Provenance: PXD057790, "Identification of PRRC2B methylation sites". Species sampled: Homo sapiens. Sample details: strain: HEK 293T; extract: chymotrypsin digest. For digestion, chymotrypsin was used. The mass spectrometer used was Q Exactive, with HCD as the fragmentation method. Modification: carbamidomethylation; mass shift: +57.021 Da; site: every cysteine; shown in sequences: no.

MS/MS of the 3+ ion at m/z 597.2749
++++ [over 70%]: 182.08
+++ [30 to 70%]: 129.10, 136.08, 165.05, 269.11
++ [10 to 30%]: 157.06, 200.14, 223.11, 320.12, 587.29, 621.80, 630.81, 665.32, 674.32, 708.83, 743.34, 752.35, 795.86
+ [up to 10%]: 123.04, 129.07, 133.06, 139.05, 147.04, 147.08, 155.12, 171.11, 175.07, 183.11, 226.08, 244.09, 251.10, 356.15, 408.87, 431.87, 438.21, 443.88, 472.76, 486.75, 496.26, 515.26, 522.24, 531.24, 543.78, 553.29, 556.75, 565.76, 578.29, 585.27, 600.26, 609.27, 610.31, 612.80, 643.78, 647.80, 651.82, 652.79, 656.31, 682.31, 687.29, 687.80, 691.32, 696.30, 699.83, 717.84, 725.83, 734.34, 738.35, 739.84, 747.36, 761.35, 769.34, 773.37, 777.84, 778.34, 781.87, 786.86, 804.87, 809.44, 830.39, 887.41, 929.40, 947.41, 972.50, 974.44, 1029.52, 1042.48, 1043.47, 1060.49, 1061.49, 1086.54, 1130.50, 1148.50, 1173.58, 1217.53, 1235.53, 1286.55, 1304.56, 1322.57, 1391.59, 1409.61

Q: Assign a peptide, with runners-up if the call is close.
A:
  AKPRNQGGYGGSSSSSSY: 98%

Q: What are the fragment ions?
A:
| m/z | ion |
|---|---|
| 136.08 | imm Y |
| 147.08 | int. SS-28 |
| 157.06 | int. SS-18 |
| 175.07 | int. SS |
| 182.08 | y1 |
| 183.11 | b2-17 |
| 200.14 | b2 |
| 251.10 | y2-18 |
| 269.11 | y2 |
| 356.15 | y3 |
| 486.75 | b9^2 |
| 496.26 | int. PRNQ |
| 515.26 | b10^2 |
| 543.78 | b11^2 |
| 553.29 | int. PRNQG |
| 578.29 | b12-18^2 |
| 587.29 | b12^2 |
| 610.31 | int. PRNQGG |
| 621.80 | b13-18^2 |
| 630.81 | b13^2 |
| 665.32 | b14-18^2 |
| 674.32 | b14^2 |
| 708.83 | b15-18^2 |
| 717.84 | b15^2 |
| 752.35 | b16-18^2 |
| 761.35 | b16^2 |
| 795.86 | b17-18^2 |
| 804.87 | b17^2 |
| 809.44 | b8 |
| 972.50 | b9 |
| 1029.52 | b10 |
| 1086.54 | b11 |
| 1173.58 | b12 |

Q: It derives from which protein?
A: Heterogeneous nuclear ribonucleoprotein A1 (HNRNPA1, P09651), residues 349 to 366; the same sequence is also encoded elsewhere (other genes: 1).

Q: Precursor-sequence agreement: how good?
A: Since the calculated m/z is 597.2748, the error works out to +0.1 ppm.

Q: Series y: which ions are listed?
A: y1, y2 and y3.